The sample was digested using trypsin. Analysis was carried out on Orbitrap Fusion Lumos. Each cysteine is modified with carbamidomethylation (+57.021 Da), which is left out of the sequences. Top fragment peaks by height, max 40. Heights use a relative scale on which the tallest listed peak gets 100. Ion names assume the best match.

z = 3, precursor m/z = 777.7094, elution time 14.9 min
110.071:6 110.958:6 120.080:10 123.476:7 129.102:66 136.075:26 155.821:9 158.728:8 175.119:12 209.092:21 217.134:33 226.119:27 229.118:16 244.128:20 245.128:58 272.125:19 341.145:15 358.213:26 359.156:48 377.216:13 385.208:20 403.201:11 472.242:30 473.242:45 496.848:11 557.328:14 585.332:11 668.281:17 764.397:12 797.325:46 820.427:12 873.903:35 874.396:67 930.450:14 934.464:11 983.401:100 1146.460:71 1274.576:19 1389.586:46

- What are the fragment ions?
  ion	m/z
y1 +R	175.119
y3 +TT	377.216
y5 +CM	668.281
y6 +E	797.325
y7 +W	983.401
y8 +Y	1146.460
y9 +K	1274.576
y10 +D	1389.586
y13 2+ +PFI	873.903
y14 2+ +I	930.450
b2 +DK	244.128
b3 +D	359.156
b4 +I	472.242
b5 +I	585.332
b2-H2O	226.119
b3-H2O	341.145
a5	557.328
PF-CO internal	217.134
DI internal	229.118
PF internal	245.128
IPF internal	358.213
PFID internal	473.242
PFIDKY internal	764.397
immonium F	120.080
immonium Y	136.075

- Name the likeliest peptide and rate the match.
  DKDIIPFIDKYWECMTTR, probability 99%